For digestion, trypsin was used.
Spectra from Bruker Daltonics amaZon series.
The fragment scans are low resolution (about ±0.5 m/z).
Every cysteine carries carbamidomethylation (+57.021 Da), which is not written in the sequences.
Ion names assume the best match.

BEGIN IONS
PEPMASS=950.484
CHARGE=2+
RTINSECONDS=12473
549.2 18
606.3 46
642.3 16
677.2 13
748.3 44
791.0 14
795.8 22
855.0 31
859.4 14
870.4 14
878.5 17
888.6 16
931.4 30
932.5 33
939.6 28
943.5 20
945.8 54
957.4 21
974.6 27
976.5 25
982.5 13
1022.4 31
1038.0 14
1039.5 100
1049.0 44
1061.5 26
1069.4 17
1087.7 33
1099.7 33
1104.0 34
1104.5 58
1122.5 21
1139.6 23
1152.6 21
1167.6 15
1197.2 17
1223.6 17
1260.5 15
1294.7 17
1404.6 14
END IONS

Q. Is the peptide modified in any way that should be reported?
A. Yes, it has cyclisation to pyroglutamate on the N-terminus.

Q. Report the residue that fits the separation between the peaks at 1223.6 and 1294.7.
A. Difference 71.1, in line with alanine (A) (residue mass 71.0).

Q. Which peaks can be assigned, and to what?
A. 549.2 y5, 606.3 y6, 748.3 y8, 974.6 y10, 1087.7 y11, 859.4 y17++, 642.3 b6, 1039.5 b10, 1152.6 b11, 1223.6 b12, 1294.7 b13, 957.4 y10-NH3

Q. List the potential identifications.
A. (pyro)-QAMTNLGNILIAAGSSLDK
Conf.: 0.99

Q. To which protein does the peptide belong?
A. Endoribonuclease L-PSP (dsmv_2628, S7TQN4), residues 57 to 75.

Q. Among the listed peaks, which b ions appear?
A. b6, b10, b11, b12 and b13.

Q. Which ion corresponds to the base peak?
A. m/z 1039.5 is identified as b10, representing the first 10 residues (QAMTNLGNIL), charge 1+.

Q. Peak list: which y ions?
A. y5, y6, y8, y10, y11 and y17.